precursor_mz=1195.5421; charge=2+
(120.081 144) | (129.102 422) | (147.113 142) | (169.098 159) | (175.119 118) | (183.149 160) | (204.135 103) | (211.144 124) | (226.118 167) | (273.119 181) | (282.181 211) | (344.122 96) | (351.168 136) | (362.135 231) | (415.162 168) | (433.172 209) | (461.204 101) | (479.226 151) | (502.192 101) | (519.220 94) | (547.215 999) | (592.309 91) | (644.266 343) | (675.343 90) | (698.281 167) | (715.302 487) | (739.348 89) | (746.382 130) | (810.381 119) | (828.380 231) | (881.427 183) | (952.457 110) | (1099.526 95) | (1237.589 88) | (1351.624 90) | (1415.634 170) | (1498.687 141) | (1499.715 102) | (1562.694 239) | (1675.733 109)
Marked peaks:
b5	547.215
b7	715.302
y1-H2O	129.102
b6	644.266
y14	1562.694
b3	362.135
b8	828.380
int. PAL	282.181
b4	433.172
y8	881.427
int. SAN	273.119
y13	1415.634
b4-H2O	415.162
b7-NH3	698.281
int. PA	169.098
y4	479.226
imm. F	120.081
y1	147.113
y14-CH4SO	1498.687
y3	351.168
y7-CH4SO	746.382
y7	810.381
y9	952.457
y2	204.135
b3-H2O	344.122
y10	1099.526
a5	519.220
y5	592.309
y13-CH4SO	1351.624
y6-CH4SO	675.343
y6	739.348
y12-CH4SO	1237.589
Candidates, best first:
1. (pyro)-QYSANPALFNSDFAAAM(ox)IQM(ox)GK, probability 99%
PTMs: cyclisation to pyroglutamate on the N-terminus, oxidation on M17 and oxidation on M20; Monoisotopic mass: 2389.0719 Da; Backbone bonds with an ion: 17 of 21; Source protein: Peroxidase (LOC100843065, I1HZ52); Observed mass: 2389.070 Da

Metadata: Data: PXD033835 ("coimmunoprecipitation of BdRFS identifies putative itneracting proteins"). Species: Brachypodium distachyon. Proteins were subjected to digestion with trypsin. MS instrument: Q Exactive HF. The software merged each recognised isotope cluster into one peak at charge 1.